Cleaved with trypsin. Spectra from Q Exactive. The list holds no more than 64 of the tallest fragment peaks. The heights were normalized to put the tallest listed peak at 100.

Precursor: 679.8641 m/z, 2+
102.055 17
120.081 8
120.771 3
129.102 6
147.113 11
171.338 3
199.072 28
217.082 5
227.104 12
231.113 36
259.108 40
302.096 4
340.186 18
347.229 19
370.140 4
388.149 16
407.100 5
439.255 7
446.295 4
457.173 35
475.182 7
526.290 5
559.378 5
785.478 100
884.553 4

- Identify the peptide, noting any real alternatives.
  [Gln->pyro-Glu]-QFESVPELVSLK
Match confidence: almost certain

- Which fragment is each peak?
  102.055	imm. E
120.081	imm. F
129.102	y1-H2O
147.113	y1
199.072	int(ES-H2O)
217.082	int(ES)
227.104	int(PE)
231.113	a2
259.108	b2
340.186	int(PEL)
347.229	y3
370.140	b3-H2O
388.149	b3
439.255	int(VPEL)
446.295	y4
457.173	b4-H2O
475.182	b4
526.290	int(PELVS)
559.378	y5
785.478	y7
884.553	y8

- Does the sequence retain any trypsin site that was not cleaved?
  No site was missed.

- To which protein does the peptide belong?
  Surfactin synthase subunit 1 (srfAA, P27206), residues 202 to 213.